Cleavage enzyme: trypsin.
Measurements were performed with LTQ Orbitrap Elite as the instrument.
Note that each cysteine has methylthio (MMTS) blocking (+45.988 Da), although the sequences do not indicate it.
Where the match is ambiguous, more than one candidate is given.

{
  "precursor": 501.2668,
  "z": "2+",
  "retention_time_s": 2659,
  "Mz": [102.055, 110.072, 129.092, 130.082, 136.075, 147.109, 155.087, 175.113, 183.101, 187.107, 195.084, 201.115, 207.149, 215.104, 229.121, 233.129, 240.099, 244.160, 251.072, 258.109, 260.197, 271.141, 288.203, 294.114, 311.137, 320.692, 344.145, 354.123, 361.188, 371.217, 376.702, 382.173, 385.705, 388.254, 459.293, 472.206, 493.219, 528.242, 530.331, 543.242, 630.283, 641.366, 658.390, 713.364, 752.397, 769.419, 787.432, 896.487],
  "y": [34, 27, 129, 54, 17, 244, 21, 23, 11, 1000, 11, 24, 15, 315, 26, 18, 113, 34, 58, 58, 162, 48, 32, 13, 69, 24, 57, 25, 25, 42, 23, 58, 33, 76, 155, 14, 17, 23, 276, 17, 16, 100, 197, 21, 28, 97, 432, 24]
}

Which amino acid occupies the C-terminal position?
It is lysine (K).

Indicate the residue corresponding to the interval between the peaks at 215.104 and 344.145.
Measured gap 129.041 versus residue mass 129.043: a match to glutamate (E).

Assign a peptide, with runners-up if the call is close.
* DVEQAAQLK	0.99

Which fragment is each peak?
187.107 is a2; 787.432 is y7; 215.104 is b2; 530.331 is y5; 658.390 is y6; 260.197 is y2; 459.293 is y4; 240.099 is EQ-H2O internal; 641.366 is y6-NH3; 769.419 is y7-H2O; 388.254 is y3; 258.109 is EQ internal; 344.145 is b3; 271.141 is QAA internal; 102.055 is immonium E; 385.705 is y7-NH3 2+; 229.121 is VE internal; 543.242 is b5; 472.206 is b4

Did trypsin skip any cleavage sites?
No, none.